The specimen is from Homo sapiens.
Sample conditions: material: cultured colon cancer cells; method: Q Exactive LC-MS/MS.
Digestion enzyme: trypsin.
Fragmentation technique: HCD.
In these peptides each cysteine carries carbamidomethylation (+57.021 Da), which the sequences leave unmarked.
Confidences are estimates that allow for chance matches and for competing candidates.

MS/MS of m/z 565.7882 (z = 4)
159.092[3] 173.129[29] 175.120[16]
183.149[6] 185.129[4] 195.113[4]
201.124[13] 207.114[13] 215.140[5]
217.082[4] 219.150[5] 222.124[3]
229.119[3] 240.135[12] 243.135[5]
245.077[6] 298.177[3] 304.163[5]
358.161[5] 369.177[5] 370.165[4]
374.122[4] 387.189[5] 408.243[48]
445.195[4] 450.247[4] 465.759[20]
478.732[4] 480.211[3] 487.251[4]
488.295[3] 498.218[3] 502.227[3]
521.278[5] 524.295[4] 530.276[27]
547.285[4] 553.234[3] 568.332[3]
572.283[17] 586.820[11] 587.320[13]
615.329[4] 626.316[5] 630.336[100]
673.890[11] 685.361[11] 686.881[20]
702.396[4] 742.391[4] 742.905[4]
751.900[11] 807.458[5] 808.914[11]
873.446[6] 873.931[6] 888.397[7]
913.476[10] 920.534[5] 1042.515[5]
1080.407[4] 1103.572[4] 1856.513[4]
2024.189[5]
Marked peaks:
mz,ion
175.12,y1
304.16,y2
702.40,y5
408.24,y6^2
465.76,y7^2
530.28,y8^2
586.82,y9^2
630.34,y10^2
686.88,y11^2
808.91,y13^2
387.19,b3
888.40,b7
222.12,y3-17^2
572.28,y4-17
685.36,y5-17
913.48,y7-17
1042.52,y8-17
521.28,y8-18^2
742.39,y12-18^2
240.14,b2-18
369.18,b3-18
370.17,b3-17
626.32,b5-18
173.13,int IS-28
201.12,int IS
215.14,int EI-28
217.08,int ED-28
229.12,int DL
243.14,int EI
245.08,int ED
358.16,int DEI
374.12,int EDE
445.20,int DEIS
587.32,y9^2 iso1
Rank 1: KEEKEDEISLEDLIERER, 0.99
Molecular formula: C94H158N26O38 | Calculated mass: 2259.1230 Da | Error: +0.3 ppm | Bonds covered: 11 of 17 | From protein: Zinc finger CCCH domain-containing protein 15 (ZC3H15, Q8WU90)